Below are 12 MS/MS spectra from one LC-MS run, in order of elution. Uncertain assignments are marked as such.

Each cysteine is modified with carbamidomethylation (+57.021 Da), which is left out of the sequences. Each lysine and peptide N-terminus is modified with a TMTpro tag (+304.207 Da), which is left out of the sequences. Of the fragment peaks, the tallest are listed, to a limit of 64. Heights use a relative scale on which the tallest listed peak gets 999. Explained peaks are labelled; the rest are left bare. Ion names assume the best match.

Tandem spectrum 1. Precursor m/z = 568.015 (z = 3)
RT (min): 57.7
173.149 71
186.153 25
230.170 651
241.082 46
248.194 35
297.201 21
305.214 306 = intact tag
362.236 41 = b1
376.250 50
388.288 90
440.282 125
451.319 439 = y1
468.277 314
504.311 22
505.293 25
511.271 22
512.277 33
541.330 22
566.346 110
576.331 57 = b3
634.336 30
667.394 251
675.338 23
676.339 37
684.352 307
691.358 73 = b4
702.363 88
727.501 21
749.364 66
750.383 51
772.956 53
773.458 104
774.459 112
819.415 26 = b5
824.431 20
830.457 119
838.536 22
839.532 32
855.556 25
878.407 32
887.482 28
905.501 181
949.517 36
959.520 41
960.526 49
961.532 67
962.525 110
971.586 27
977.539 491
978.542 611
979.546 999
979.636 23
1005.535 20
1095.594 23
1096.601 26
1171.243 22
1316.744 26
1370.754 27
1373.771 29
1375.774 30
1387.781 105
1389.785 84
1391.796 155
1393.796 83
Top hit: GVDDQKK
Conf.: highly likely, 90%

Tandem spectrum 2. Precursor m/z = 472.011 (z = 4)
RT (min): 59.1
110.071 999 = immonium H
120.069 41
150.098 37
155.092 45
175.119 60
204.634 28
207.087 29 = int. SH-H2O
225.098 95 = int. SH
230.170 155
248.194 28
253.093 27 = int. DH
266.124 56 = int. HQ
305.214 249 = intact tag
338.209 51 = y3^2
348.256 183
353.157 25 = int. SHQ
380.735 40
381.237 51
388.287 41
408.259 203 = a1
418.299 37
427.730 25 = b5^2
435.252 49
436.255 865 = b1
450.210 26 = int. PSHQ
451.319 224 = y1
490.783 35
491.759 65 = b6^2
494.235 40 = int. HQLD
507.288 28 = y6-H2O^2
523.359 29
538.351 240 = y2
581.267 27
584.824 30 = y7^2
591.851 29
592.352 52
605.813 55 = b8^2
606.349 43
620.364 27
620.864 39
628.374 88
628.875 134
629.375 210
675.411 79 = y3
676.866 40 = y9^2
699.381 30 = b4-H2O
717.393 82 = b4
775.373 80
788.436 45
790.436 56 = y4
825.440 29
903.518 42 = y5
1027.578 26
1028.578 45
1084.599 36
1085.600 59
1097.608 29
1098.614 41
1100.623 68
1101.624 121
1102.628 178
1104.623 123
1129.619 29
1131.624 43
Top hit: MPPSHQLDHSK
Conf.: almost certain, 99%

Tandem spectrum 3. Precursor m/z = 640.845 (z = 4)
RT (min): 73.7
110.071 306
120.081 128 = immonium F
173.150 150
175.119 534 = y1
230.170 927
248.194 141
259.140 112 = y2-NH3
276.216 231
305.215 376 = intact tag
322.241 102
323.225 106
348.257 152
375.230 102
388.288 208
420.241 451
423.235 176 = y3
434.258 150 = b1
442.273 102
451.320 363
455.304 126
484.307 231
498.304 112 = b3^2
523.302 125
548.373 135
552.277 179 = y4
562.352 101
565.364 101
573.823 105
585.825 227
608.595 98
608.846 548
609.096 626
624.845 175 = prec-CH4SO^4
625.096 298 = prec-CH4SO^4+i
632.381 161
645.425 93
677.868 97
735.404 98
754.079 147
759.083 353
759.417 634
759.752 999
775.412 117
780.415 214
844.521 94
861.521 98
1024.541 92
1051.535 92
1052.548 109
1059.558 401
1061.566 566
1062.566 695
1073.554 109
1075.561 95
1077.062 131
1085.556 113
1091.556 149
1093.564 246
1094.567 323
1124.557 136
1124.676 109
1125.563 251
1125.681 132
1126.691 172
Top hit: EKEM(ox)ASM(ox)KEEFTR
Conf.: highly likely, 90%

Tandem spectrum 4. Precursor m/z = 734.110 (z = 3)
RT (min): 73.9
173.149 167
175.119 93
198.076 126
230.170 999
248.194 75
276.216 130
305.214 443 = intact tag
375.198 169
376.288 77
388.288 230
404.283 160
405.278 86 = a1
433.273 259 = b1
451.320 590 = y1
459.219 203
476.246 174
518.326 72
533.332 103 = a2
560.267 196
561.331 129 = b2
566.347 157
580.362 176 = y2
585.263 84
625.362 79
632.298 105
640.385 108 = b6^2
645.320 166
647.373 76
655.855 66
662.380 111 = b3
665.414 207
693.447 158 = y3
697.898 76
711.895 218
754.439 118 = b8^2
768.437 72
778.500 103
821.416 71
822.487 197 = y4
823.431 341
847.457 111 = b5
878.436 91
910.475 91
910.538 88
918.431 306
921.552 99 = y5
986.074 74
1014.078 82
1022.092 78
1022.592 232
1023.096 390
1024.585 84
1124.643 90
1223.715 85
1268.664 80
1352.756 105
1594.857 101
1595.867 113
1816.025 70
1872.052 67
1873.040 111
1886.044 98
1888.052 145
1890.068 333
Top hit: QQTANKVEIEK
Conf.: almost certain, 99%

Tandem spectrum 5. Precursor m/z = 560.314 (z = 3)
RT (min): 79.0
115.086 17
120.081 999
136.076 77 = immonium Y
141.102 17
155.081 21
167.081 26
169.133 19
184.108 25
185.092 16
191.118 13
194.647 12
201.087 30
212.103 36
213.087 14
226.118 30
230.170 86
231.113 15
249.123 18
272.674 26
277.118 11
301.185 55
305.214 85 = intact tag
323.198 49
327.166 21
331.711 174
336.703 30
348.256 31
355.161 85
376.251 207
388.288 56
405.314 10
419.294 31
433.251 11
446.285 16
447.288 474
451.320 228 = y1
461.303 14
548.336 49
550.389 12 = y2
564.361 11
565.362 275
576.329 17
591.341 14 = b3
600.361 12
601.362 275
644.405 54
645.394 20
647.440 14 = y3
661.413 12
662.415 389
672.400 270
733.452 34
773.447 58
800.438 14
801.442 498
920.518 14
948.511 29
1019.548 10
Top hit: QGTYYDPVK
Conf.: about even, 60%

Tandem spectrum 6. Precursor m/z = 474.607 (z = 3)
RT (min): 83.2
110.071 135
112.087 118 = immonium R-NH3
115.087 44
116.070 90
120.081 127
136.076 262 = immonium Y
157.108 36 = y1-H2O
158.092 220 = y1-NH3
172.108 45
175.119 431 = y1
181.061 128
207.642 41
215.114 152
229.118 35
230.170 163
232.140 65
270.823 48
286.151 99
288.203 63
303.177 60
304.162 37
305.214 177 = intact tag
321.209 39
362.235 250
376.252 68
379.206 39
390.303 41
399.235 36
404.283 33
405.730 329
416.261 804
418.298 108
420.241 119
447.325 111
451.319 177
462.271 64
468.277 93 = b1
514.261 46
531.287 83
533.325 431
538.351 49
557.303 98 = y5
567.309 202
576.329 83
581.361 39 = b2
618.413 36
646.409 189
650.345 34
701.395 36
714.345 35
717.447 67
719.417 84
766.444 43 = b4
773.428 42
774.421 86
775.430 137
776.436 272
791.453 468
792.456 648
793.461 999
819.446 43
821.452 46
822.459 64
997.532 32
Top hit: YLQGVPEGVR
Conf.: highly likely, 90%

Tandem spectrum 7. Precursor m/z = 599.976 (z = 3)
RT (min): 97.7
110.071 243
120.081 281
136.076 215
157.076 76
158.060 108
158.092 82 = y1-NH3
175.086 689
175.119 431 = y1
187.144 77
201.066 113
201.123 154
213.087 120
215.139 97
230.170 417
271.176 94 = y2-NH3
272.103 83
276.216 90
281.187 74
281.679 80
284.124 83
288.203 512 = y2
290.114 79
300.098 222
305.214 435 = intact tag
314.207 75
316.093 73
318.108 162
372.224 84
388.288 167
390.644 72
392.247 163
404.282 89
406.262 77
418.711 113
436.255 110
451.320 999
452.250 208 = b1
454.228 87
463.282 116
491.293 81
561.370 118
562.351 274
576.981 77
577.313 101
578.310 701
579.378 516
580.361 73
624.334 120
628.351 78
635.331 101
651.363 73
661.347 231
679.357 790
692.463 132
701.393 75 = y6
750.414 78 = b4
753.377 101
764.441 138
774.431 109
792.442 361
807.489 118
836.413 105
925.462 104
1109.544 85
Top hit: M(ox)LGQMTDQVADLR
Conf.: highly likely, 90%

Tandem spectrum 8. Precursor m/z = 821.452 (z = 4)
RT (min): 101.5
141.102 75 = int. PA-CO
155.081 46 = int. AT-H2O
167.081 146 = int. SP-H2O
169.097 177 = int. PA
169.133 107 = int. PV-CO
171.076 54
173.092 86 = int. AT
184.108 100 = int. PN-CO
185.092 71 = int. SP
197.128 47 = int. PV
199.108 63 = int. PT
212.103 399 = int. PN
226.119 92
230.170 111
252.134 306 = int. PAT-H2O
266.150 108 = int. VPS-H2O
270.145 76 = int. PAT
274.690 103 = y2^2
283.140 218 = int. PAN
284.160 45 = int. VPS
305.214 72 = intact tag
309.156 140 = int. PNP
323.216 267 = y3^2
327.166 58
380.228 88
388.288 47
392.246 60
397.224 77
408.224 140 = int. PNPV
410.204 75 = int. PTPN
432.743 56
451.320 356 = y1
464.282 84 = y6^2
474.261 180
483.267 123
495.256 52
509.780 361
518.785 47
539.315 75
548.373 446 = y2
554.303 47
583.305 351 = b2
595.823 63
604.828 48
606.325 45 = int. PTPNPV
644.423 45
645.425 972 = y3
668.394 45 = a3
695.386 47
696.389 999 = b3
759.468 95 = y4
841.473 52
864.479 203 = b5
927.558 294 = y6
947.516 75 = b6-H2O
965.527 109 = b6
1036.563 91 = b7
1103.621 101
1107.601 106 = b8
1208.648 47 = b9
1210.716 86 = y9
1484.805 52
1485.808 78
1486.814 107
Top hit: YDIPATAATATSPTPNPVPSVPANPPK
Conf.: almost certain, 99%

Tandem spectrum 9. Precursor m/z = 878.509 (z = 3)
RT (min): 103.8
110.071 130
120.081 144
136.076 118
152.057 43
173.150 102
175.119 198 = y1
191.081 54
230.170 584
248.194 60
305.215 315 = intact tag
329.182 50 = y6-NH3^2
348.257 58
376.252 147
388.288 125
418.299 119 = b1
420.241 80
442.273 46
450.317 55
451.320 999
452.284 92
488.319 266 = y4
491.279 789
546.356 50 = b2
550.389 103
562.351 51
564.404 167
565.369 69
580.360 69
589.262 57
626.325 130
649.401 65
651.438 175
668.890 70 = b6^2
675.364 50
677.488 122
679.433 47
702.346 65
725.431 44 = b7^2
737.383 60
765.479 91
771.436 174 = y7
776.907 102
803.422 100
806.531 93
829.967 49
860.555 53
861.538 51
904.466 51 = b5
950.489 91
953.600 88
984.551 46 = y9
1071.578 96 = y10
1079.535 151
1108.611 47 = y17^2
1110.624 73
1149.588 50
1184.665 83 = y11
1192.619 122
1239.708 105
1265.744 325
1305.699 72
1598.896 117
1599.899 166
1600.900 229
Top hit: LQNEDKIISNVPADSLIR
Conf.: almost certain, 99%

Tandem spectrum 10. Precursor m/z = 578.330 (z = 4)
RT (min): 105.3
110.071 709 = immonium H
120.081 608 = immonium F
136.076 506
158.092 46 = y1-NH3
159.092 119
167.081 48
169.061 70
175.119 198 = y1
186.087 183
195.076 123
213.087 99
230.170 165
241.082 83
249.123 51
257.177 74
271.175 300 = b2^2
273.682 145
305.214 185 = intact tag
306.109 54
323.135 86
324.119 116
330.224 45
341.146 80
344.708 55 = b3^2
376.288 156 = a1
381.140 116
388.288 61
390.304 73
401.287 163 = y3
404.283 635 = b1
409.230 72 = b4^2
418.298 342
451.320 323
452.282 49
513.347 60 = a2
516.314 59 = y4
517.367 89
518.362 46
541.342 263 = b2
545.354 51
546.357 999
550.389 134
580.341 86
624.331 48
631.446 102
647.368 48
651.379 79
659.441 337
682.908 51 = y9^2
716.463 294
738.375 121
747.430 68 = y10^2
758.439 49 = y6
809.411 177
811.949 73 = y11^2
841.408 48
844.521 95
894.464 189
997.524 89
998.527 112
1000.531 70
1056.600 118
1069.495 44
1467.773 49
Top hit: VHFEESSKLEDLLR
Conf.: almost certain, 99%

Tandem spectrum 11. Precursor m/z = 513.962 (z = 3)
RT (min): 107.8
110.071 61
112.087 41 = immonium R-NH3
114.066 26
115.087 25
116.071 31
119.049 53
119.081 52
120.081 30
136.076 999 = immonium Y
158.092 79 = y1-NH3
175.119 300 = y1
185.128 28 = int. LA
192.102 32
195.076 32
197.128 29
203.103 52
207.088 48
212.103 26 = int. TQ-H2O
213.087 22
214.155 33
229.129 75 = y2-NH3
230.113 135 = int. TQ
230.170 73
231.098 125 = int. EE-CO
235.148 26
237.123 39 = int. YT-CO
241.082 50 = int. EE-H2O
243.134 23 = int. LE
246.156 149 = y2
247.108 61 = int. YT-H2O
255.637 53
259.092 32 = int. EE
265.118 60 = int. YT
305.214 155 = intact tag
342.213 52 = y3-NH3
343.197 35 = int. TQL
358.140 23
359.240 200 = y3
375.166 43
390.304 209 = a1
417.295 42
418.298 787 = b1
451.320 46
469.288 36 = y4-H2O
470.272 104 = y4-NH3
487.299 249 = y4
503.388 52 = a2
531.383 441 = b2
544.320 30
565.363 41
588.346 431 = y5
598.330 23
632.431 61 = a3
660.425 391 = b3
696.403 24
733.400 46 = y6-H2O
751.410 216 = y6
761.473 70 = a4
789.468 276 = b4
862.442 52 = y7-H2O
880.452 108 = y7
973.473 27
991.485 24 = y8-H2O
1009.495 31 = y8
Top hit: LLEEYTQLAR
Conf.: almost certain, 99%

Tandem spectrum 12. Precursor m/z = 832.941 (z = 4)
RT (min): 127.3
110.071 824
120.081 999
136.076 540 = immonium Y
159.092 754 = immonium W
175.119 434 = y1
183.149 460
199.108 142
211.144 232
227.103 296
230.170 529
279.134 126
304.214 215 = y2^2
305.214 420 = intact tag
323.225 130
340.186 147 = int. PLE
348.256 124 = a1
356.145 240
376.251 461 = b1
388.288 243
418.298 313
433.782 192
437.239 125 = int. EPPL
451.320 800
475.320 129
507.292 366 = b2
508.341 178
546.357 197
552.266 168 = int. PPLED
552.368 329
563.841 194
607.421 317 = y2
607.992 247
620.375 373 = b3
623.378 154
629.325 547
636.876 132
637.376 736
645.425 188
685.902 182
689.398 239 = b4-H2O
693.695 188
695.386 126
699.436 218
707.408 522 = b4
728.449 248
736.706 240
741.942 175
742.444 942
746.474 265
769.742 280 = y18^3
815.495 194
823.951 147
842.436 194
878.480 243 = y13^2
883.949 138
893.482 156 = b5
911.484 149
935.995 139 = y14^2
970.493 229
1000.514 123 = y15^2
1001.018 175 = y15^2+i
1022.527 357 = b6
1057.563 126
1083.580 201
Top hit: AMLSWEPPLEDGGSEITNYIVDKR
Conf.: highly likely, 90%

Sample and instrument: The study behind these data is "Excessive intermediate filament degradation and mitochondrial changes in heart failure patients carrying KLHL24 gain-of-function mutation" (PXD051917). The sample analysed here came from Homo sapiens. Enzyme: trypsin. Recorded with HCD fragmentation (instrument: Orbitrap Exploris 480).